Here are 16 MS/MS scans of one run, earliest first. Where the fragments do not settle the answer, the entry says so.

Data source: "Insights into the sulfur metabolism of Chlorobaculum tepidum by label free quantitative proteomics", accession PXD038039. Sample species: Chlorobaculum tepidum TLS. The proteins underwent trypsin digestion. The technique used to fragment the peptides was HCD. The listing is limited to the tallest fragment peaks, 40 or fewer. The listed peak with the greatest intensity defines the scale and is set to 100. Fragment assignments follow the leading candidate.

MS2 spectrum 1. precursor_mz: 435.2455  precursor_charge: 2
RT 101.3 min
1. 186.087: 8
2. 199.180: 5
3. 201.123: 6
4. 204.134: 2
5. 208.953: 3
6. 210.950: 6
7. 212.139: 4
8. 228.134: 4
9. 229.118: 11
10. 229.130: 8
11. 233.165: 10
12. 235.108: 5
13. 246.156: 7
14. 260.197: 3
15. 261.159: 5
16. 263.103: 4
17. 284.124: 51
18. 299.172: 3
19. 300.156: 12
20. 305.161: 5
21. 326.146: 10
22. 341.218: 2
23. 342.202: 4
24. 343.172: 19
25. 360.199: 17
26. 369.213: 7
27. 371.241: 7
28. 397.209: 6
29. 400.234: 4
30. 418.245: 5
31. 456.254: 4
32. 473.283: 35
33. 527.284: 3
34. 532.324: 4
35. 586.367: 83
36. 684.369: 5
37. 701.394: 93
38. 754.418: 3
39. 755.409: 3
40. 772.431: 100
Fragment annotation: 246.156 y2 +AR | 360.199 y3 +N | 473.283 y4 +I | 586.367 y5 +L | 701.394 y6 +D | 772.431 y7 +A | 284.124 b3 +PAD | 397.209 b4 +L | 229.130 y2-NH3 | 343.172 y3-NH3 | 456.254 y4-NH3 | 684.369 y6-NH3 | 754.418 y7-H2O | 755.409 y7-NH3 | 369.213 a4 | 186.087 internal NA | 201.123 internal DL-CO | 228.134 internal IN | 229.118 internal DL | 299.172 internal INA | 300.156 internal ADL | 341.218 internal LIN | 342.202 internal DLI
Candidate: PADLINAR
ID confidence: 0.99
Runners-up: none found
Calculated mass: 868.4767 Da; Source protein: DNA-directed RNA polymerase subunit beta (rpoB, Q8KG15); Observed mass: 868.476 Da

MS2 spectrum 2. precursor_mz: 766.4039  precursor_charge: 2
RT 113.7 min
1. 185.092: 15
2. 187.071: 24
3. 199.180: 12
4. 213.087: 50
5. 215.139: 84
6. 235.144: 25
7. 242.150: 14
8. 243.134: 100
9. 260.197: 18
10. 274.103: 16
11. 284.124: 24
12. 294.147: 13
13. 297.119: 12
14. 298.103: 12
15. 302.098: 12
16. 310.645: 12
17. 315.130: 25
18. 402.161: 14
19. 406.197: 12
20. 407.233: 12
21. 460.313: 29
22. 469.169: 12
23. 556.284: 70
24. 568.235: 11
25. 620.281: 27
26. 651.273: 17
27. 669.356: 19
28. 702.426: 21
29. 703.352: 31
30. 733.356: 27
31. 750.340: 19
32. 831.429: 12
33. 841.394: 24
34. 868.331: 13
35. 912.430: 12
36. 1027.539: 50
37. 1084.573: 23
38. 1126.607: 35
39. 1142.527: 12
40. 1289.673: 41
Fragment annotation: 260.197 y2 +LK | 460.313 y4 +TV | 1027.539 y10 | 1126.607 y11 +V | 1289.673 y12 +Y | 243.134 b2 +IE | 406.197 b3 +Y | 215.139 a2 | 297.119 internal ANE-H2O | 315.130 internal ANE
Candidate: IEYVN[-17.0265]GANEVTVLK
ID confidence: 0.20
Runners-up: IEYVNGAN[-17.0265]EVTVLK (0.20); something else (0.60)
Observed mass: 1530.793 Da

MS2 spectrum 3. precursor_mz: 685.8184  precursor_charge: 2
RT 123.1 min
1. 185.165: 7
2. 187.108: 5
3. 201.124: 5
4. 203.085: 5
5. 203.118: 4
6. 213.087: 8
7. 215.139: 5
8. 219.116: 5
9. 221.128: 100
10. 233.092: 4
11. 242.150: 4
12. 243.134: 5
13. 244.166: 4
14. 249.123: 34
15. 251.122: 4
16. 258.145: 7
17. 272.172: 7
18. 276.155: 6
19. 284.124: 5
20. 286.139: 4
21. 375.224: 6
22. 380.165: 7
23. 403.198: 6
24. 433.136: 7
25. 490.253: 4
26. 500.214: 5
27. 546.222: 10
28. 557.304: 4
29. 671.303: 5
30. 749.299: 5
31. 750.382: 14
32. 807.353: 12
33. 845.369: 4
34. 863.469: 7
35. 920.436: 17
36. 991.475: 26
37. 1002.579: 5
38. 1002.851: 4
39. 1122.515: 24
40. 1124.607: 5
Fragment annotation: 276.155 y2 +EK | 375.224 y3 +V | 490.253 y4 +D | 807.353 y7 +D[-18.0106]GY | 920.436 y8 +L | 991.475 y9 +A | 1122.515 y10 +M | 249.123 b2 +TF | 380.165 b3 +M | 258.145 y2-H2O | 221.128 a2 | 203.085 internal MA | 433.136 internal D[-18.0106]GYD
Candidate: TFMALD[-18.0106]GYDVEK
ID confidence: 0.80
Runners-up: TFMALDGYD[-18.0106]VEK (0.05); something else (0.15)
Source protein: DsrF protein (dsrF, Q8KE36); Observed mass: 1369.622 Da

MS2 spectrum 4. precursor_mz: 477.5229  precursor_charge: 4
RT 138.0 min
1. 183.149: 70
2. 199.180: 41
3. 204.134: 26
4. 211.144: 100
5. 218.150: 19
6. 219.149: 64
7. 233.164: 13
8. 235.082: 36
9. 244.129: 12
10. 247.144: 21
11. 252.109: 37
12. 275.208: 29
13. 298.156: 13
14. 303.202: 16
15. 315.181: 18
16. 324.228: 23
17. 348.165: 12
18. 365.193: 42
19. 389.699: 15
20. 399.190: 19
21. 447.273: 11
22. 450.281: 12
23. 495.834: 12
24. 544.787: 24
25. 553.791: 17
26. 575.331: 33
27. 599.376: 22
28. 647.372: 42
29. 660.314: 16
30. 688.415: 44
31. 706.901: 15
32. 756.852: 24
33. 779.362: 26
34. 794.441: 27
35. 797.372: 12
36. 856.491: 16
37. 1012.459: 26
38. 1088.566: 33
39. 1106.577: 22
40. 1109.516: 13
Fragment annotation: 204.134 y2 +GK | 303.202 y3 +V | 660.314 y6 +H[+15.9949]GM[+15.9949] | 797.372 y7 +H | 399.190 y7++ | 1106.577 y10 +PLV | 553.791 y10++ | 575.331 b5 | 688.415 b6 +L | 199.180 a2 | 324.228 internal PLI | 365.193 internal LNH | 447.273 internal PLVH
Candidate: ILNHPLIPLVHH[+15.9949]GM[+15.9949]VGK
ID confidence: 0.40
Runners-up: something else (0.60)
Observed mass: 1906.062 Da

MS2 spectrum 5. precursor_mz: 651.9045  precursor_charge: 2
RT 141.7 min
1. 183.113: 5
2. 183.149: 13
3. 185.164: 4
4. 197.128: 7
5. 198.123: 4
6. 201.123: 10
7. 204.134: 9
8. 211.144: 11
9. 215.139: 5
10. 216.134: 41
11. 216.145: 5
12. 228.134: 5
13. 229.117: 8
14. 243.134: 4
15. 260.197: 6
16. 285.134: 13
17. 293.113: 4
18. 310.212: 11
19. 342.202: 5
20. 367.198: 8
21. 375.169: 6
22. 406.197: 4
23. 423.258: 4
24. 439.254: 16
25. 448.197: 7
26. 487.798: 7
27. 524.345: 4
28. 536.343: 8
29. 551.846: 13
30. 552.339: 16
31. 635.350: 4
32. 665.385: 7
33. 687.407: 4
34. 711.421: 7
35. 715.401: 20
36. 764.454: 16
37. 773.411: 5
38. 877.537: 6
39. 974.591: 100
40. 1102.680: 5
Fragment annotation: 260.197 y2 +LK | 423.258 y3 +Y | 536.343 y4 +L | 665.385 y5 +E | 764.454 y6 +V | 877.537 y7 +I | 974.591 y8 +P | 487.798 y8++ | 1102.680 y9 +K | 551.846 y9++ | 201.123 b2 +LS | 183.113 b2-H2O | 183.149 internal PI-CO | 198.123 internal SK-H2O | 211.144 internal PI | 215.139 internal EL-CO | 216.134 internal SK | 229.117 internal VE | 243.134 internal EL | 310.212 internal PIV | 342.202 internal IVE | 406.197 internal ELY | 439.254 internal PIVE | 552.339 internal PIVEL | 715.401 internal PIVELY
Candidate: LSKPIVELYLK
ID confidence: 0.99
Runners-up: none found
Calculated mass: 1301.7959 Da; Source protein: Phosphoribosylaminoimidazole-succinocarboxamide synthase (purC, Q8KDT4); Observed mass: 1301.794 Da

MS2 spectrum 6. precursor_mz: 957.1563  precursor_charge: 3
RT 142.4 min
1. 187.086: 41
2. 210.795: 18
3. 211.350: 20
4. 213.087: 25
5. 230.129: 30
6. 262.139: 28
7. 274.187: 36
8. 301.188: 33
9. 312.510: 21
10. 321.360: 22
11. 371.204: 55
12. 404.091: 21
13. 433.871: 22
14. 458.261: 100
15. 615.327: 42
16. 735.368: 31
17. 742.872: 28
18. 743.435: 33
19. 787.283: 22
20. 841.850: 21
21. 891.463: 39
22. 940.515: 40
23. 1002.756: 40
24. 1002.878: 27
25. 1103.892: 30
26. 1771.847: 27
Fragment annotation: 262.139 y2 +DK | 458.261 y4 +PV | 735.368 y6 +NY | 891.463 y8 +GV | 371.204 b3 +RVD | 615.327 b5 +LM
Candidate: RVDLMKEEGVSFVTGTEVGVNYPVDK selected as M+1
ID confidence: 0.90
Runners-up: none found
Calculated mass: 2867.4375 Da; Source protein: Glutamate synthase, small subunit (gltD-2, Q8KFC5); Observed mass: 2868.447 Da (M+1 peak)

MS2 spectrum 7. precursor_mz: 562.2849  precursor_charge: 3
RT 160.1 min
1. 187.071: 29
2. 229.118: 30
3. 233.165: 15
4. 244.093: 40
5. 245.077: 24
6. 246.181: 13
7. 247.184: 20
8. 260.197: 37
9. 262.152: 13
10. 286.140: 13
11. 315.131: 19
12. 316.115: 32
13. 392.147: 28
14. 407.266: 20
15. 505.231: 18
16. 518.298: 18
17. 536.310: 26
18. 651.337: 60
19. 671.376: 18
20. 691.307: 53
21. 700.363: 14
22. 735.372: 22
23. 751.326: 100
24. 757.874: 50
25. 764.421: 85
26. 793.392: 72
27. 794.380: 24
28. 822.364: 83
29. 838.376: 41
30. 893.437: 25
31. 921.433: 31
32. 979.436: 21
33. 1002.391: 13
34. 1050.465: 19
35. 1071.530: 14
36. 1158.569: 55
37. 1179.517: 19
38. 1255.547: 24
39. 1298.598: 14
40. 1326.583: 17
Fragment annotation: 260.197 y2 +IK | 407.266 y3 +F | 536.310 y4 +E | 651.337 y5 +D | 764.421 y6 +L | 1071.530 y9 +D[+21.9819]AV | 1158.569 y10 +S | 700.363 y12++ +QI | 757.874 y13++ +D | 793.392 y14++ +A | 286.140 b3 +VAD | 751.326 b7 | 822.364 b8 +A | 921.433 b9 +V | 518.298 y4-H2O | 893.437 a9 | 187.071 internal AD | 229.118 internal LD | 244.093 internal DQ | 245.077 internal DE | 315.131 internal ADQ | 392.147 internal DEF | 505.231 internal LDEF
Candidate: VADQISDAVLDEFIK, carrying a sodium ion in place of a proton (+21.982 Da) at an undetermined site
ID confidence: 0.90
Runners-up: none found
Source protein: S-adenosylmethionine synthase (metK, Q8KEG7); Observed mass: 1683.833 Da

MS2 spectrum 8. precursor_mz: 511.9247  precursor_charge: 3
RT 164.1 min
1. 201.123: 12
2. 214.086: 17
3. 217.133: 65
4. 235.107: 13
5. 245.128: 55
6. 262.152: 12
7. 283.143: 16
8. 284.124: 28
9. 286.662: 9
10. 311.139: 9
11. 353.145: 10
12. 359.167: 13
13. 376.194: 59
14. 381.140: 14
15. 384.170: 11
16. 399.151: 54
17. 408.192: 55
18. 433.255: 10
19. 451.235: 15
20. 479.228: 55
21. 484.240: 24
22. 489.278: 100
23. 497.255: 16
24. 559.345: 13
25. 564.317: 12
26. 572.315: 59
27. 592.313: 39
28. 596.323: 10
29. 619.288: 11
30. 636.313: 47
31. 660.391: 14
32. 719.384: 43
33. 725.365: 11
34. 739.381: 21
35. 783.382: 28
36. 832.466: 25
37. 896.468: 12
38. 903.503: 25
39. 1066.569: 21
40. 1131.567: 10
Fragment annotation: 262.152 y2 +SR | 376.194 y3 +N | 489.278 y4 +L | 636.313 y5 +M[+15.9949] | 783.382 y6 +F | 896.468 y7 +L | 245.128 y2-NH3 | 359.167 y3-NH3 | 572.315 y5-CH4SO | 719.384 y6-CH4SO | 832.466 y7-CH4SO | 903.503 y8-CH4SO | 1066.569 y9-CH4SO | 619.288 b6-H2O | 408.192 internal PFY | 479.228 internal APFY | 592.313 internal PFYAL | 739.381 internal PFYALF
Candidate: SAPFYALFM[+15.9949]LNSR selected as M+1
ID confidence: 0.99
Runners-up: none found
Calculated mass: 1531.7493 Da; Source protein: Peptidyl-prolyl cis-trans isomerase SurA (surA, Q8KAA2); Observed mass: 1532.752 Da (M+1 peak)

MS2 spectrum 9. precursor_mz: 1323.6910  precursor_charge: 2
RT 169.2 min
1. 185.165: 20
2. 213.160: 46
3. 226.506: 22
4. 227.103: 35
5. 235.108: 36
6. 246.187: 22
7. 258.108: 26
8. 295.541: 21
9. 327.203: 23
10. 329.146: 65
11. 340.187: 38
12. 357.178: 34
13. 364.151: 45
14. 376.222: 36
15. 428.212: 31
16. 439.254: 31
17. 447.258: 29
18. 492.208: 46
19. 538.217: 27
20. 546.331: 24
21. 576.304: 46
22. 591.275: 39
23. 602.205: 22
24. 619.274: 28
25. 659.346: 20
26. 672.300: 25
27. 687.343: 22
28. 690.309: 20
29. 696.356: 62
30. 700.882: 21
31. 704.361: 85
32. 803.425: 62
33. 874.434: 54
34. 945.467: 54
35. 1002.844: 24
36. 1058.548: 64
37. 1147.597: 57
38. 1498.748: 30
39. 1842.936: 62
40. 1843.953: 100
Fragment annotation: 1147.597 y11 | 1842.936 y17 | 213.160 b2 +VL | 376.222 b3 +Y | 447.258 b4 +A | 576.304 b5 +E | 704.361 b6 +Q | 803.425 b7 +V | 327.203 y4-H2O | 185.165 a2 | 329.146 internal AEQ | 340.187 internal PEI | 357.178 internal EQV | 364.151 internal YAE | 428.212 internal AEQV | 439.254 internal VPEI | 492.208 internal YAEQ | 619.274 internal PDYDK | 690.309 internal PDYDKA | 696.356 internal PEIVQE | 1843.953 y17 isotope
Candidate: VLYAEQVPEIVQEPDYDKALAALA selected as M+1
ID confidence: 0.90
Runners-up: none found
Calculated mass: 2644.3636 Da; Source protein: Thiol peroxidase (tpx, Q8KED5); Observed mass: 2645.367 Da (M+1 peak)

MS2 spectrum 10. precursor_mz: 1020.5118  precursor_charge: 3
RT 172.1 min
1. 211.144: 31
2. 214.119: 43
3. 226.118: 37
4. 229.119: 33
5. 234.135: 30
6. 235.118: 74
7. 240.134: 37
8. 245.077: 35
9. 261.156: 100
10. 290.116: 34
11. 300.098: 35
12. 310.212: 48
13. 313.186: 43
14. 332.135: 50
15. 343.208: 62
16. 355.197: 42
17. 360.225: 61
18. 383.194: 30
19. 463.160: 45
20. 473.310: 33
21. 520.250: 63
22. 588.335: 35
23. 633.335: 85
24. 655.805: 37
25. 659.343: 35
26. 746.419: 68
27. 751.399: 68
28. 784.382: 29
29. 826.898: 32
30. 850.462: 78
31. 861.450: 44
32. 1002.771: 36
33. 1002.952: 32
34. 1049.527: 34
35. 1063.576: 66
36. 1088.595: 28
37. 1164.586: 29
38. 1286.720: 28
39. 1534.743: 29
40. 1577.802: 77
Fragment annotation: 261.156 y2 +NK | 360.225 y3 +V | 473.310 y4 +L | 588.335 y5 +D | 751.399 y6 +Y | 850.462 y7 +V | 1063.576 y9 +NV | 235.118 b2 +HP | 520.250 b5 +DAV | 633.335 b6 +L | 746.419 b7 +L | 861.450 b8 +D | 1049.527 b10 +TS | 655.805 b12++ +NM[+15.9949] | 332.135 b3-H2O | 214.119 internal VN | 229.119 internal LD | 245.077 internal DE | 313.186 internal VNV | 383.194 internal PDAV
Candidate: HPDAVLLDTSNM[+15.9949]TIDEQVNVVYDLVNK selected as M+1
ID confidence: 0.98
Runners-up: none found
Calculated mass: 3057.4965 Da; Source protein: Cytidylate kinase (cmk, Q8KFN6); Observed mass: 3058.514 Da (M+1 peak)

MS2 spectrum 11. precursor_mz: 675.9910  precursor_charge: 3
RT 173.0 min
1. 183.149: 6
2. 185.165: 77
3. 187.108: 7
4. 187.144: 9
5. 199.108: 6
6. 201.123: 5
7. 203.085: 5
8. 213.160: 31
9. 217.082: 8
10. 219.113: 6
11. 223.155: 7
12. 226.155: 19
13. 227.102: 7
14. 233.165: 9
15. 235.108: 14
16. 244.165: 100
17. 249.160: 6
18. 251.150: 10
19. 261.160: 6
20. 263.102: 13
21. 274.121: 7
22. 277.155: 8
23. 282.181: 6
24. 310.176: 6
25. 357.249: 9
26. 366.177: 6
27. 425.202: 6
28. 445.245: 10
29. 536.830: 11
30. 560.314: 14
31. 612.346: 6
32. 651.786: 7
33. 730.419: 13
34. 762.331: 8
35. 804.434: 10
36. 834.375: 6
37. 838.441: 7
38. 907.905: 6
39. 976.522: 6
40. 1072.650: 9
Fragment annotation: 244.165 y2 +PK | 357.249 y3 +I | 838.441 y7 | 213.160 b2 +VL | 226.155 y2-H2O | 185.165 a2 | 187.108 internal SV | 233.165 internal LF-CO | 235.108 internal FS | 249.160 internal LY-CO | 261.160 internal LF | 277.155 internal LY
Candidate: VLFSSVLYPENYGFIPK plus an iron(III) ion in place of three protons (+52.911 Da), site not determined
ID confidence: 0.40
Runners-up: something else (0.60)
Observed mass: 2024.951 Da

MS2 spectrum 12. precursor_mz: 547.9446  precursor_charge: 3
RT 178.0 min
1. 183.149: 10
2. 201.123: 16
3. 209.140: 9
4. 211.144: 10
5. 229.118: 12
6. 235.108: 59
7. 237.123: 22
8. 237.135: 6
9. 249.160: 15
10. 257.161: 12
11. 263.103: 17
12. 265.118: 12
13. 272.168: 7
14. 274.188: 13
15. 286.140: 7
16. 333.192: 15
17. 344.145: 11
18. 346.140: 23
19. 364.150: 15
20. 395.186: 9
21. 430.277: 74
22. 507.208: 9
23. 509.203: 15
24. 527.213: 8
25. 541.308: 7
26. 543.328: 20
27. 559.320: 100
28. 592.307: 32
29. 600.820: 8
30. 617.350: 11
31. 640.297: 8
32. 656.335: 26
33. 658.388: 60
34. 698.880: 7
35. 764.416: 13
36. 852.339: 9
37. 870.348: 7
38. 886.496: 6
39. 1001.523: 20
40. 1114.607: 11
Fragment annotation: 274.188 y2 +VR | 430.277 y4 +GV | 559.320 y5 +E | 658.388 y6 +V | 886.496 y8 +DI | 1001.523 y9 +D | 1114.607 y10 +I | 263.103 b2 +DF | 364.150 b3 +T | 527.213 b4 +Y | 640.297 b5 +I | 870.348 b7 +DD | 257.161 y2-NH3 | 541.308 y5-H2O | 346.140 b3-H2O | 509.203 b4-H2O | 852.339 b7-H2O | 235.108 a2 | 201.123 internal ID-CO | 229.118 internal ID | 237.123 internal TY-CO | 265.118 internal TY | 286.140 internal VEG | 344.145 internal IDD | 507.208 internal YIDD
Candidate: DFTYIDDIVEGVVR selected as M+1
ID confidence: 0.99
Runners-up: none found
Calculated mass: 1639.8094 Da; Source protein: NAD-dependent epimerase/dehydratase family protein (CT0230, Q8KFU2); Observed mass: 1640.812 Da (M+1 peak)

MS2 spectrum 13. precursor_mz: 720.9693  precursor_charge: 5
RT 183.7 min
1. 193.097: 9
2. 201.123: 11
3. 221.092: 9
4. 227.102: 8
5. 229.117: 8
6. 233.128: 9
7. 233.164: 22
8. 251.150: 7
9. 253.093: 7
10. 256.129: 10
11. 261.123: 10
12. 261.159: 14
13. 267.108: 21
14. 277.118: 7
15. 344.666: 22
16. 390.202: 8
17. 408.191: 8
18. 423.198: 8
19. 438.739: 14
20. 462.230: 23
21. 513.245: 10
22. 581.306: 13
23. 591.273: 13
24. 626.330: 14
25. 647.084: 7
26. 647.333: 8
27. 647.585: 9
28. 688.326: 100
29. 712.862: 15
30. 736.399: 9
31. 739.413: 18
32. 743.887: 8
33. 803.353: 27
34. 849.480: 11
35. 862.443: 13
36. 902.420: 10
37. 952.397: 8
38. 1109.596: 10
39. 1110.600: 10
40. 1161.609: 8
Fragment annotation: 462.230 y4 | 591.273 y5 +E | 688.326 y6 +P | 344.666 y6++ | 803.353 y7 +D | 902.420 y8 +V | 267.108 b2 +HE | 513.245 b4 +FV | 626.330 b5 +L | 739.413 b6 +I | 438.739 b7++ +H | 1161.609 b10 +IGD | 581.306 b10++ | 743.887 b13++ +PLD | 862.443 b23+++ | 201.123 internal LD-CO | 227.102 internal PE | 229.117 internal LD | 251.150 internal IH | 253.093 internal DH | 277.118 internal EF | 423.198 internal HIGD
Candidate: HEFVLIHIGDPLDHELPHSGLLDLVDPETGER selected as M+1
ID confidence: 0.90
Runners-up: none found
Calculated mass: 3598.8056 Da; Source protein: VWFA domain-containing protein (CT0062, Q8KGA6); Observed mass: 3599.810 Da (M+1 peak)

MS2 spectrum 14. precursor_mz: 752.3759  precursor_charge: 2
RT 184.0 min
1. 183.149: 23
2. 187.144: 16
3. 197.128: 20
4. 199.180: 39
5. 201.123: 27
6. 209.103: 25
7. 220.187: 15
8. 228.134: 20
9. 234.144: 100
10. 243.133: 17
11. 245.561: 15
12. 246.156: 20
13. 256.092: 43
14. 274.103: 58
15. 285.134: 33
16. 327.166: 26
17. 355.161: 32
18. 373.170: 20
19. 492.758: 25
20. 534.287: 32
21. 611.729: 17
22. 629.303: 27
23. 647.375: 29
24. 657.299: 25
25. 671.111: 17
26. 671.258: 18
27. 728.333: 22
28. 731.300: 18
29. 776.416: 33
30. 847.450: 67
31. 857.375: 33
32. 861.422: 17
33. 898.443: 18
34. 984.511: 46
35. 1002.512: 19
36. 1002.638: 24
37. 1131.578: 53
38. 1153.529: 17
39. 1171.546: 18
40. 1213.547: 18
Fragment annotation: 234.144 y2 +SK | 534.287 y6 | 647.375 y7 +L | 776.416 y8 +E | 847.450 y9 +A | 984.511 y10 +H | 492.758 y10++ | 1131.578 y11 +F | 274.103 b3 +GDT | 373.170 b4 +V | 657.299 b6 +FH | 728.333 b7 +A | 857.375 b8 +E | 1171.546 b12 | 256.092 b3-H2O | 355.161 b4-H2O | 1153.529 b12-H2O | 629.303 a6 | 201.123 internal TV | 209.103 internal HA | 243.133 internal EL | 285.134 internal FH
Candidate: GDTVFHAELGSGVSK
ID confidence: 0.99
Runners-up: none found
Calculated mass: 1502.7365 Da; Source protein: Sulfur oxidation protein SoxZ (soxZ, Q8KDM8); Observed mass: 1502.737 Da

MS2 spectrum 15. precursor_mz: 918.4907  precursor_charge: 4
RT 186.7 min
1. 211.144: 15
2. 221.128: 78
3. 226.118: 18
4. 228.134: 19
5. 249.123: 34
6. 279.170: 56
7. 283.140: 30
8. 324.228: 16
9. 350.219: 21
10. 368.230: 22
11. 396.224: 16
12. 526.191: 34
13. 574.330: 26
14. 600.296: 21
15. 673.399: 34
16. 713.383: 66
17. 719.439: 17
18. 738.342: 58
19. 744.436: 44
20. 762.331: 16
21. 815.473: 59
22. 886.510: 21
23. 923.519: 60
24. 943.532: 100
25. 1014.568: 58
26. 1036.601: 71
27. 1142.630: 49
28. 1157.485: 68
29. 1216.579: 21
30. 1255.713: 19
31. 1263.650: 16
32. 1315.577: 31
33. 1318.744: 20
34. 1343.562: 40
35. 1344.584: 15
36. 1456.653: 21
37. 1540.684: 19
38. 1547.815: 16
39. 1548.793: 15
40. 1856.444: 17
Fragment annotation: 574.330 y5 | 673.399 y6 +V | 744.436 y7 +A | 815.473 y8 +A | 886.510 y9 +A | 943.532 y10 +G | 1014.568 y11 +A | 1142.630 y12 +Q | 1255.713 y13 +L | 1547.815 y15 +EY | 600.296 b5 | 713.383 b6 +I | 923.519 b8 +PI | 1036.601 b9 +I | 1318.744 b13 | 211.144 internal IP | 221.128 internal FT-CO | 226.118 internal PAG | 228.134 internal NL | 249.123 internal FT | 283.140 internal PAGG | 324.228 internal IPI | 396.224 internal PAGGI
Candidate: KENLDIPIIPAGGIFTGTDAVEYLQAGAAAVQVATR selected as M+1
ID confidence: 0.90
Runners-up: none found
Calculated mass: 3668.9414 Da; Source protein: Uncharacterized protein (CT0398, Q8KFC9); Observed mass: 3669.934 Da (M+1 peak)

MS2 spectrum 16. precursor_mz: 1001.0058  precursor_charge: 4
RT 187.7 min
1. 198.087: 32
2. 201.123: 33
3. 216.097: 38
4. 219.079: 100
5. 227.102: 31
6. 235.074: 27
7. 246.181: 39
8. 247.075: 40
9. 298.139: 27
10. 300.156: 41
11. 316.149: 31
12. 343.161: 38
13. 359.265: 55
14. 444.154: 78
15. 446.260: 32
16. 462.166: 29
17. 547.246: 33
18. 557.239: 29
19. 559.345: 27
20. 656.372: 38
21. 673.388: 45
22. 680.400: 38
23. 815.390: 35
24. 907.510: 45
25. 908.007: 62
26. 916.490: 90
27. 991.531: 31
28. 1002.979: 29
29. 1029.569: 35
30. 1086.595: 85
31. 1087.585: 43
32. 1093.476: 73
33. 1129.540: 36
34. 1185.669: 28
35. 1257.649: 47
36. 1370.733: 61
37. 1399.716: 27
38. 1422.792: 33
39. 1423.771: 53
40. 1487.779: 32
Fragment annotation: 656.372 y6 | 1129.540 y10 | 1257.649 y11 +K | 1370.733 y12 +L | 815.390 b8 | 1093.476 b10 +YD | 547.246 b10++
Candidate: KQAEEGTAYDVLSM[+15.9949]LYETTGLLSLLKEENTPEALAR selected as M+1
ID confidence: 0.60
Runners-up: something else (0.40)
Observed mass: 3999.994 Da (M+1 peak)